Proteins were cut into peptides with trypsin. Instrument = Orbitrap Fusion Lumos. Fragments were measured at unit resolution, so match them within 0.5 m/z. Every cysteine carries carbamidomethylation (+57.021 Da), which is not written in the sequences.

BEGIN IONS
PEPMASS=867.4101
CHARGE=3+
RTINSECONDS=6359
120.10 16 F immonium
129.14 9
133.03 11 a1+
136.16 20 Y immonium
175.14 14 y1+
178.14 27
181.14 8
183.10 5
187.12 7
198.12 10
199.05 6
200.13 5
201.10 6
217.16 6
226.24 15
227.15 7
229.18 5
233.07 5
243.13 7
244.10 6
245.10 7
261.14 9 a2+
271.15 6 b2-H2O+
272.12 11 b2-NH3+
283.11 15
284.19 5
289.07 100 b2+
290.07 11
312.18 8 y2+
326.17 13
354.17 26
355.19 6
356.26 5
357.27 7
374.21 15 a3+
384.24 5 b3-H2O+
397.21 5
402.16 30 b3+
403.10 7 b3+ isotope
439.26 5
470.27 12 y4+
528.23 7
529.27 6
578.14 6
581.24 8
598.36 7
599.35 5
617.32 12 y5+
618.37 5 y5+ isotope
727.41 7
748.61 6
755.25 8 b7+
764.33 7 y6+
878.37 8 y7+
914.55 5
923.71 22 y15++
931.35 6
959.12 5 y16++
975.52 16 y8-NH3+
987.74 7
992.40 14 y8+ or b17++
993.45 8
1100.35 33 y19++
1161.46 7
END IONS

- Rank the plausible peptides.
    CQIPQGAPFFGEYLNNFFSAHR | firm, 99%